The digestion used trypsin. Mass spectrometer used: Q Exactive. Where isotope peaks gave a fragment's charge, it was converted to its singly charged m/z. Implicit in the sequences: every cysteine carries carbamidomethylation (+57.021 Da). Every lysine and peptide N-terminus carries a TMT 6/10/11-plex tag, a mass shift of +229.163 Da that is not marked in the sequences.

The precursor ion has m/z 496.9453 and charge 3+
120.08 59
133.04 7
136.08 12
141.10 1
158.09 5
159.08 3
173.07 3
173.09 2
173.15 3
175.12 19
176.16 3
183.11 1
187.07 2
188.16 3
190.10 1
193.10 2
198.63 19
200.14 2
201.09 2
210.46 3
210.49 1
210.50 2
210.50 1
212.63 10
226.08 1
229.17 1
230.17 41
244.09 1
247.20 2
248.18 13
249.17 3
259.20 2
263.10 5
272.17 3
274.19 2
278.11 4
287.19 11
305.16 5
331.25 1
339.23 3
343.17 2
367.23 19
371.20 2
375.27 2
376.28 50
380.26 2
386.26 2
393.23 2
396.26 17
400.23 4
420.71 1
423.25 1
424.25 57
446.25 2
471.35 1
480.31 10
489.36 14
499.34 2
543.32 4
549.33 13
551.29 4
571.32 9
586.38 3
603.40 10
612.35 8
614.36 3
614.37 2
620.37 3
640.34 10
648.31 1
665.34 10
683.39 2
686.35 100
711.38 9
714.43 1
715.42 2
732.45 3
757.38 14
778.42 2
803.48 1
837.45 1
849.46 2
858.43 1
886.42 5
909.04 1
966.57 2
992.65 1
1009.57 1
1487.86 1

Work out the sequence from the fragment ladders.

Precursor neutral mass is 1487.814 Da (m/z 496.9453, charge state 3+).

From the C-terminus, the y series, with water plus one proton (19.018) as its origin:
y1 376.28: +357.26 = K(+229.16)
y2 489.36: +113.08 = L/I
y3 603.40: +114.04 = N
y4 732.45: +129.05 = E
y5 803.48: +71.03 = A
Spacing between the final y ion and MH+: 685.34 = an open gap

b-ion ladder, read starting at the N-terminus, from a single proton (1.007):
b1 287.19: +286.18 = G with the terminal +229.16
b2 424.25: +137.06 = H
b3 571.32: +147.07 = F
b4 686.35: +115.03 = D
b5 757.38: +71.03 = A
b6 886.42: +129.04 = E
The last b ion falls 584.39 short of MH+ minus water, which corresponds to an open gap

We match the spectrum to GHFDAENIK, calculated mass 1487.814 Da. The masses do not tell L from I, so that choice is not read from the ladders.

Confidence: 99%
Peak labels:
mz,ion
120.08,immonium F
159.08,internal-DA-CO
173.09,internal-AE-CO
187.07,internal-DA
201.09,internal-AE
212.63,b2++
226.08,internal-EN-H2O
230.17,cleaved tag
244.09,internal-EN
259.20,a1
263.10,internal-FD
287.19,b1
376.28,y1
396.26,a2
424.25,b2
471.35,y2-H2O
489.36,y2
543.32,a3
571.32,b3
586.38,y3-NH3
603.40,y3
686.35,b4
714.43,y4-H2O
715.42,y4-NH3
732.45,y4
757.38,b5
803.48,y5
858.43,a6
886.42,b6